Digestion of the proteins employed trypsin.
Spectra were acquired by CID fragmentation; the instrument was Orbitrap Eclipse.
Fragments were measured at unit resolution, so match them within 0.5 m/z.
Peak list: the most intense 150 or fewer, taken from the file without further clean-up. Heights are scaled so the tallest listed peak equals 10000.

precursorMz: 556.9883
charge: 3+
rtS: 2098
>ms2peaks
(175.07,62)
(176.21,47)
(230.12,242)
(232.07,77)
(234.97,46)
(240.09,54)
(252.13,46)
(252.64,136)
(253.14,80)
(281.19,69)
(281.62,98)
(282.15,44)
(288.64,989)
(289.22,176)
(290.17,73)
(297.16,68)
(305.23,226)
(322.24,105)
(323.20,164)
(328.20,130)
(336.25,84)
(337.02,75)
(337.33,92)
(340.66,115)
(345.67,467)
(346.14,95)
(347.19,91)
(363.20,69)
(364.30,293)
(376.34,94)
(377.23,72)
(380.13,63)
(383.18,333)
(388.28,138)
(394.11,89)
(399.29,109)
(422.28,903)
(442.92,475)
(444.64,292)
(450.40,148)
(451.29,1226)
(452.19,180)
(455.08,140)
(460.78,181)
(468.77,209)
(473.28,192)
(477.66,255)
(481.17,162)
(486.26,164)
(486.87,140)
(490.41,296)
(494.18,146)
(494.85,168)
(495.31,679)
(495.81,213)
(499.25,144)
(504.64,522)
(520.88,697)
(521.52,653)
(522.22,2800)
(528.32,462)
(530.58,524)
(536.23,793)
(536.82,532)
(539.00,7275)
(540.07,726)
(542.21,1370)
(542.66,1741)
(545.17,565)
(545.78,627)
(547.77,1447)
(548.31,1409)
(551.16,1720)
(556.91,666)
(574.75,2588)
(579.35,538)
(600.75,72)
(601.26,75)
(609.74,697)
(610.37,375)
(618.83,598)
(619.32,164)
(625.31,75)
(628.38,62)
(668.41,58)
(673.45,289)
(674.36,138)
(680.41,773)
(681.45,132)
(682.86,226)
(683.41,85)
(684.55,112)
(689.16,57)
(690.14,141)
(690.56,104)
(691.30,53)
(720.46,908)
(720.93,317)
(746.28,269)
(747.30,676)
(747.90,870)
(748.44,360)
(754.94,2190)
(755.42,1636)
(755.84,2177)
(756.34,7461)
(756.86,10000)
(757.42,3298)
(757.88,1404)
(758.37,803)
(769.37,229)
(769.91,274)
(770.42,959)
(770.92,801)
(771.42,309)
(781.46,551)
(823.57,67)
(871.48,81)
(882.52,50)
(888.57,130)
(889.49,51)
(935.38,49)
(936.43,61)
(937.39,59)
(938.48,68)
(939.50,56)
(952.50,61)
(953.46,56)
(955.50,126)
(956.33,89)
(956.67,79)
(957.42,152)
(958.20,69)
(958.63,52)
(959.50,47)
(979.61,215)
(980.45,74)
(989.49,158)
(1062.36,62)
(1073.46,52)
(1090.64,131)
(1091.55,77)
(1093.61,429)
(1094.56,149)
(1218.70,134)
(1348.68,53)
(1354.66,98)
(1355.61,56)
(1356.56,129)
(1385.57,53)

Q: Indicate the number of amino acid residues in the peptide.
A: Peptide length = 9 residues.

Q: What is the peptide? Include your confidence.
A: (+304.21)-RDNPTTTQK(+304.21)
Confidence: almost certain, 99%
Lower-ranked matches: none in contention

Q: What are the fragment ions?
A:
* 451.29 = y(1)+
* 579.35 = y(2)+
* 680.41 = y(3)+
* 781.46 = y(4)+
* 979.61 = y(6)+
* 490.41 = y(6)++
* 1093.61 = y(7)+
* 547.77 = y(7)++
* 288.64 = b(2)++
* 345.67 = b(3)++
* 495.31 = b(6)++
* 545.78 = b(7)++
* 609.74 = b(8)++
* 673.45 = b(3)-NH3+
* 769.37 = b(4)-H2O+
* 770.42 = b(4)-NH3+
* 536.82 = b(7)-H2O++
* 548.31 = a(2)+
* 551.16 = p-H2O+++
* 452.19 = y(1)+ isotope
* 674.36 = b(3)-NH3+ isotope
* 681.45 = y(3)+ isotope
* 980.45 = y(6)+ isotope
* 1094.56 = y(7)+ isotope

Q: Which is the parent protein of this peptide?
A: Peptidoglycan bound protein (LPXTG motif) (KY5_7238c, A0A291QL68), residues 765 to 773.

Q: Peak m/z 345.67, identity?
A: m/z 345.67 is due to b(3)++, that is, the first 3 residues (RDN), charge 2+.

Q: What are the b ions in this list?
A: b2, b3, b6, b7 and b8.